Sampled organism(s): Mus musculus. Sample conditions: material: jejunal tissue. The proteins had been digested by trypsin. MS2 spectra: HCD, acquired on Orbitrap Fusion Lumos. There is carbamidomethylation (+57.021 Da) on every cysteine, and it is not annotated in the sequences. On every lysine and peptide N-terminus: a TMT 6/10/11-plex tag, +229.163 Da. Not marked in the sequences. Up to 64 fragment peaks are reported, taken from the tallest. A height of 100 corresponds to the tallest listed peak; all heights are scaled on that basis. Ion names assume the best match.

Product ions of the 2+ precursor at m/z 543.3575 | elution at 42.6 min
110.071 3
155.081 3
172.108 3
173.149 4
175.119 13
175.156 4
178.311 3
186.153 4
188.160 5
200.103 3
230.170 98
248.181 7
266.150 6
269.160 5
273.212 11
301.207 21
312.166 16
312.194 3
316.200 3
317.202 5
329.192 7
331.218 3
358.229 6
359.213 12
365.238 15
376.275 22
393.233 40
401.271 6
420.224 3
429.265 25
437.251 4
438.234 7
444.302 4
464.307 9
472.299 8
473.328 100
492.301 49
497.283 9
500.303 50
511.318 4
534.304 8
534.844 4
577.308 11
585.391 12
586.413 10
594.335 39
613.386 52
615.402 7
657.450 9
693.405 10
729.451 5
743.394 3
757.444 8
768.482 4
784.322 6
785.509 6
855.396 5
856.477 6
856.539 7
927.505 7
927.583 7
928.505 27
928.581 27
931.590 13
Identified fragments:
m/z 200.103: internal GAA
m/z 230.170: intact tag
m/z 273.212: a1
m/z 301.207: b1
m/z 358.229: b2
m/z 376.275: y1
m/z 401.271: a3
m/z 429.265: b3
m/z 473.328: y2
m/z 500.303: b4
m/z 534.844: parent-NH3++
m/z 585.391: a5
m/z 586.413: y3
m/z 613.386: b5
m/z 657.450: y4
m/z 768.482: y6-NH3
m/z 785.509: y6
Candidates, best first:
1. AGAAIPK (0.45)
2. GAAAIPK (0.30)
Neutral mass: 1084.700 Da